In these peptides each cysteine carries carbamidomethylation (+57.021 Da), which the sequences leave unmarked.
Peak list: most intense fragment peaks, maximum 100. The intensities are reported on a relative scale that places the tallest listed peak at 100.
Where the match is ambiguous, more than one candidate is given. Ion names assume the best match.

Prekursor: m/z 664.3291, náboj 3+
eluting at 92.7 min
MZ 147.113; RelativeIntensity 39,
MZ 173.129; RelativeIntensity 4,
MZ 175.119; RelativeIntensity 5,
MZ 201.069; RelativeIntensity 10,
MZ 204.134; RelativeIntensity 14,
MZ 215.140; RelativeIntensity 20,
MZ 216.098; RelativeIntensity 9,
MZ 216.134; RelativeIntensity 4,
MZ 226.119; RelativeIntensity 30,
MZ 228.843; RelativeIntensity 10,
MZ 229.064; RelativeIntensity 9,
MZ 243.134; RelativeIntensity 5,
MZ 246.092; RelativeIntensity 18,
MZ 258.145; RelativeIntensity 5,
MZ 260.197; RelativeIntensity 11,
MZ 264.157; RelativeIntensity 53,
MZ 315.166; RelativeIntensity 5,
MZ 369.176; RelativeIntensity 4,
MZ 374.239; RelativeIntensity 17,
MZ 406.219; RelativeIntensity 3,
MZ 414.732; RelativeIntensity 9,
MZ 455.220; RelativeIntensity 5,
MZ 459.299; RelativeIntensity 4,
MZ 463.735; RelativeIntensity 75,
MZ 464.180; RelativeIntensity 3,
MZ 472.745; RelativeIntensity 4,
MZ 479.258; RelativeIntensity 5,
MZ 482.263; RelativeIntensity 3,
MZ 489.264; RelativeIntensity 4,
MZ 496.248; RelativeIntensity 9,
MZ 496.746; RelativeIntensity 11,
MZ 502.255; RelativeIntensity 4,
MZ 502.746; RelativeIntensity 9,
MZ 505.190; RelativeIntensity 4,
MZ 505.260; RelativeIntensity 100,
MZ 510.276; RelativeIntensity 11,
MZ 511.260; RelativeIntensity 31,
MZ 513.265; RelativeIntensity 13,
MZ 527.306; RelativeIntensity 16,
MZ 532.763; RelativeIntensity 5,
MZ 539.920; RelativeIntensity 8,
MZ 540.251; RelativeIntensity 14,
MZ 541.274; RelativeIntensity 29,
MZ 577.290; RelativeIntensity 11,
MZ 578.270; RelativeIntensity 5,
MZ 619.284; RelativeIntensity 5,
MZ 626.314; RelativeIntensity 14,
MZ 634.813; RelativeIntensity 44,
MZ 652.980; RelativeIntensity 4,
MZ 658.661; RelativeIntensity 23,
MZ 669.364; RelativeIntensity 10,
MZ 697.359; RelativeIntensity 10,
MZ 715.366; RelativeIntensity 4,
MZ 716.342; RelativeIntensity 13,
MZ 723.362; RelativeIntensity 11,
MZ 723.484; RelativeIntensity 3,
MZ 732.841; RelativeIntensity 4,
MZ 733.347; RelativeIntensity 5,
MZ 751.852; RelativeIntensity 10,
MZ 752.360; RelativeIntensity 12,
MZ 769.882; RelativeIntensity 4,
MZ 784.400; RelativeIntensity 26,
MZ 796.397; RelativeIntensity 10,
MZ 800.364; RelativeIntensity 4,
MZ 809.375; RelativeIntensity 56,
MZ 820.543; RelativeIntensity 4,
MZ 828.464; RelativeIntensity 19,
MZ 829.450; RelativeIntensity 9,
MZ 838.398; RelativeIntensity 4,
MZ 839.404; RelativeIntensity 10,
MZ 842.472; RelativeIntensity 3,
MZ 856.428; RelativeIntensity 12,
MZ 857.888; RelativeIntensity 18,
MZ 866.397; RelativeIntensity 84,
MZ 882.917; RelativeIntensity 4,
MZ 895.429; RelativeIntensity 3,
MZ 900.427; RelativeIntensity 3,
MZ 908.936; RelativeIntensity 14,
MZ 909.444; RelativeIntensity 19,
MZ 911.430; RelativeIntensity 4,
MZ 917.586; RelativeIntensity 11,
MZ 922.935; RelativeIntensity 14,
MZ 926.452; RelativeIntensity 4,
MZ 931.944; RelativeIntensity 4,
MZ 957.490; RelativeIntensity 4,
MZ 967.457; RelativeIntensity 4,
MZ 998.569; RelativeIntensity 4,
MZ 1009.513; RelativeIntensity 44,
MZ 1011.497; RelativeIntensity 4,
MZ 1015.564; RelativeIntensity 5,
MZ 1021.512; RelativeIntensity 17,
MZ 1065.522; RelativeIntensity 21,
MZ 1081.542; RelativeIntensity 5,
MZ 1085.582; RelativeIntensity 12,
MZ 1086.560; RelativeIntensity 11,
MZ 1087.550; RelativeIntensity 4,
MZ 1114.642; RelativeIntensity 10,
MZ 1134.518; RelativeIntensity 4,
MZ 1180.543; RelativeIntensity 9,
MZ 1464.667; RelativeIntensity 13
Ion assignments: {"147.113": "y1", "260.197": "y2", "374.239": "y3", "489.264": "y4", "723.362": "y6", "838.398": "y7", "1065.522": "y9", "1180.543": "y10", "1464.667": "y12", "732.841": "y12^2", "527.306": "b4", "264.157": "b4^2", "406.219": "b6^2", "926.452": "b7", "463.735": "b7^2", "513.265": "b8^2", "577.290": "b9^2", "634.813": "b10^2", "716.342": "b11^2", "751.852": "b12^2", "809.375": "b13^2", "866.397": "b14^2", "922.935": "b15^2", "908.936": "y15-H2O^2", "510.276": "b4-NH3", "909.444": "b7-NH3", "455.220": "b7-NH3^2", "800.364": "b13-H2O^2", "857.888": "b14-NH3^2", "658.661": "prec-NH3^3", "464.180": "internal YADN", "733.347": "y12^2 iso1", "752.360": "b12^2 iso1"}
Peptide call: RRVDFHDVQDYADNIK - very strong
Theoretical neutral mass: 1989.9657 Da | Error: -0.1 ppm | Protein: Ras-related protein Rab-24 (Rab24, P35290) | Location: 132-147

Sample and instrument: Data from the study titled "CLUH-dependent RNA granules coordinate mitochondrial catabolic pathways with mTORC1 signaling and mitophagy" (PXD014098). Organism(s): Mus musculus. Sample details: material: primary hepatocytes; genotype: liver-specific Cluh knockout. Proteins were subjected to digestion with trypsin. MS/MS on Q Exactive, fragmentation by HCD.